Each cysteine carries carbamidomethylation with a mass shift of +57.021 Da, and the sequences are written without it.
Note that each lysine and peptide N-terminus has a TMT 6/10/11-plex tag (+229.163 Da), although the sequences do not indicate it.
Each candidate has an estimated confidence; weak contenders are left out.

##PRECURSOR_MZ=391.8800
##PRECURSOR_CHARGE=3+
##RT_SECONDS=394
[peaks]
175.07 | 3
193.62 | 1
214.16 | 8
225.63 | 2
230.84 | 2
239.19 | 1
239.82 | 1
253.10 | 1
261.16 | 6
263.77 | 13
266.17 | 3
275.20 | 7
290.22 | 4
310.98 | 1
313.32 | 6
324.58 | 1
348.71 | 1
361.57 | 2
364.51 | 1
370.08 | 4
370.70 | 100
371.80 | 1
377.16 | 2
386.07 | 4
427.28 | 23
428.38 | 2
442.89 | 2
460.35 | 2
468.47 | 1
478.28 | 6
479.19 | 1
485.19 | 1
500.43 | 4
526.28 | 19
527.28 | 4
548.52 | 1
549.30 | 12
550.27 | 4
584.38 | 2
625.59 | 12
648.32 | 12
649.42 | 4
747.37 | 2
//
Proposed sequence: M(ox)TAVVHDR, probability 99%
PTMs: oxidation on M1 | Chemical formula: C46[13C]4H85N14[15N]O15S | Calculated monoisotopic mass: 1172.6175 Da | Bonds covered: 7 of 7 | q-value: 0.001 | Precursor neutral mass: 1172.618 Da | Stretches of unproven order: none
Peak assignments:
175.07  y1+ +R
290.22  y2+ +D
427.28  y3+ +H
214.16  y3++
526.28  y4+ +V
263.77  y4++
625.59  y5+ +V
313.32  y5++
377.16  b1+ +M(ox)
478.28  b2+ +T
549.30  b3+ +A
648.32  b4+ +V
747.37  b5+ +V
442.89  b6++ +H
500.43  b7++ +D
386.07  prec-H2O+++
428.38  y3+ isotope
479.19  b2+ isotope
527.28  y4+ isotope
550.27  b3+ isotope
649.42  b4+ isotope

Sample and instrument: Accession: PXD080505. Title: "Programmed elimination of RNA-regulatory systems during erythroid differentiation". Organisms in this study: Homo sapiens and Mus musculus. The study asks how the CTLH (GID) ubiquitin ligase complex, directed by YPEL5, eliminates RNA-regulatory proteins during late erythropoiesis. These runs are the 12 basic reversed-phase fractions of one TMT-multiplexed proteomics experiment on sorted blood reticulocytes, apparently comparing mice deficient in UBE2H or MAEA (CTLH pathway components) with controls. Sorted reticulocytes lysed in urea, reduced/alkylated, chloroform-methanol precipitated, Trypsin/LysC digested, TMT labeled, pooled, basic pH reversed-phase fractionated (12 fractions), nanoLC on Accucore C18, Orbitrap Lumos/Ascend with FAIMS in SPS-MS3 mode. Recorded for this sample: material: sorted blood reticulocytes; method: TMT multiplexed, SPS-MS3 with FAIMS; fraction: BPRP fraction 03. The digest was prepared with trypsin. Fragmentation type: CID. Fragments were measured at unit resolution, so match them within 0.5 m/z.